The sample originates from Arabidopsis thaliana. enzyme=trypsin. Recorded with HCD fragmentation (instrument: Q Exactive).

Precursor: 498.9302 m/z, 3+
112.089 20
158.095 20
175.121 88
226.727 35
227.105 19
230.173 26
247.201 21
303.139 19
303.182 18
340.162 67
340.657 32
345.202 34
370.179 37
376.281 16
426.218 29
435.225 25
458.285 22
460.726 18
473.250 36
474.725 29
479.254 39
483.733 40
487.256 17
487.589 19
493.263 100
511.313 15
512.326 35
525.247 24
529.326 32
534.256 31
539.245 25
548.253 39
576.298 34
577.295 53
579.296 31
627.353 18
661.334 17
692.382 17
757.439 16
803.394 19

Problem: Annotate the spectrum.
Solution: 175.121 (y1); 303.182 (y2); 579.296 (y4); 692.382 (y5); 577.295 (b3); 803.394 (b5); 158.095 (y1-NH3); 487.256 (int PEIF); 112.089 (imm R-NH3); 230.173 (cleaved tag)

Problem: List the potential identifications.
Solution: [+229.1629]-MTDPEIFEQR (prob. 0.99)

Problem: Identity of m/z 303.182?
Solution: The identity of the m/z 303.182 peak is y2: the last 2 residues (QR), charge 1+.

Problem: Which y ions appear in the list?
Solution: y1, y2, y4 and y5.

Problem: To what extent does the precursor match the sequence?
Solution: The deviation from the calculated m/z of 498.9202 is +20.1 ppm.

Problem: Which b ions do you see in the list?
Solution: b3 and b5.